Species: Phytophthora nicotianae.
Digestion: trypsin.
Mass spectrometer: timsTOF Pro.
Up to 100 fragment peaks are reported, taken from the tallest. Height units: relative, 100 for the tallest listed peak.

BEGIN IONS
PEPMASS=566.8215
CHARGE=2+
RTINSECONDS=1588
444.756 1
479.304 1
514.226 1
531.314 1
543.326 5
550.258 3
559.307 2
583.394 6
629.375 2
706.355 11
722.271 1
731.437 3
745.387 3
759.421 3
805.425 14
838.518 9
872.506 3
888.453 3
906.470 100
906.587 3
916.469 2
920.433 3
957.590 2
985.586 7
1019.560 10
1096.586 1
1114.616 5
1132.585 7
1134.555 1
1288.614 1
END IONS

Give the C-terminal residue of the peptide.
Glutamate, E.

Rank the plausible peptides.
LITVRPTGFE (high, 99%)

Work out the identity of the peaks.
y5 = 550.258 | b5 = 583.394 | y6 = 706.355 | y7 = 805.425 | b8 = 838.518 | y8-H2O = 888.453 | y8 = 906.470 | a9 = 957.590 | b9 = 985.586 | y9 = 1019.560